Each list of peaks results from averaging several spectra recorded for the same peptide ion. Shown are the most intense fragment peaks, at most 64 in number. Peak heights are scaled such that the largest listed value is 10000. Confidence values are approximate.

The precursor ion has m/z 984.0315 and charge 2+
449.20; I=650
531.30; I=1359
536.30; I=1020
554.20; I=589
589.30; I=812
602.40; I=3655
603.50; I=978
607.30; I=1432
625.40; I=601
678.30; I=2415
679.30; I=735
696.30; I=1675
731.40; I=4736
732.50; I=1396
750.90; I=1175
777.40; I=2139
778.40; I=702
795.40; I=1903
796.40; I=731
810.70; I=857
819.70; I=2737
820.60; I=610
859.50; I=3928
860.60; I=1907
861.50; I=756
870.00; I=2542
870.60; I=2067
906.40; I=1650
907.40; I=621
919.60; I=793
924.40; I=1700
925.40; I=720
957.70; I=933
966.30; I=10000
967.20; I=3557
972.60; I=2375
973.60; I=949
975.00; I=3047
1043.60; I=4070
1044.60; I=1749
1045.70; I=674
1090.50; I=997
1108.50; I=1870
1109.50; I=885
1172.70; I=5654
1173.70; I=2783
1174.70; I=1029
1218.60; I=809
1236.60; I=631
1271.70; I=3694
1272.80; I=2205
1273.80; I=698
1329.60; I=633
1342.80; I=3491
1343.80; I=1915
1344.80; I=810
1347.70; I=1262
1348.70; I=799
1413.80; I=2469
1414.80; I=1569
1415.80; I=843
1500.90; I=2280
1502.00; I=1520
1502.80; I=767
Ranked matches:
- EVTHSAAVEALKEAGSIVR	99%
Mods: none
Formula: C84H143N25O29
Monoisotopic mass: 1966.0484 Da
From protein: Disks large homolog 4 (Dlg4, P31016)
Position in protein: 127-145
Fragment matches: 1172.70 (y11) | 731.40 (y7) | 1043.60 (y10) | 859.50 (y8) | 1271.70 (y12) | 602.40 (y6) | 1342.80 (y13) | 975.00 (precursor-18^2) | 1173.70 (y11 isotope) | 819.70 (y16^2) | 870.00 (y17^2) | 1413.80 (y14) | 678.30 (b7-18) | 972.60 (y9) | 1500.90 (y15) | 1272.80 (y12 isotope) | 777.40 (b8-18) | 1343.80 (y13 isotope) | 860.60 (y8 isotope) | 795.40 (b8) | 1108.50 (b11) | 1044.60 (y10 isotope) | 924.40 (b9) | 696.30 (b7) | 906.40 (b9-18) | 1414.80 (y14 isotope) | 1502.00 (y15 isotope) | 607.30 (b6-18) | 732.50 (y7 isotope) | 531.30 (y5) | 1347.70 (b13-18) | 750.90 (y15^2) | 536.30 (b5-18) | 1090.50 (b11-18) | 603.50 (y6 isotope) | 973.60 (y9 isotope) | 1109.50 (b11 isotope) | 1218.60 (b12-18) | 919.60 (y18^2) | 796.40 (b8 isotope) | 925.40 (b9 isotope) | 449.20 (b4-18) | 1236.60 (b12) | 907.40 (b9-18 isotope) | 625.40 (b6) | 554.20 (b5)

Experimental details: This one is from Rattus norvegicus. Precursors were fragmented using CID. Low-resolution MS/MS; allow 0.5 m/z on fragment masses.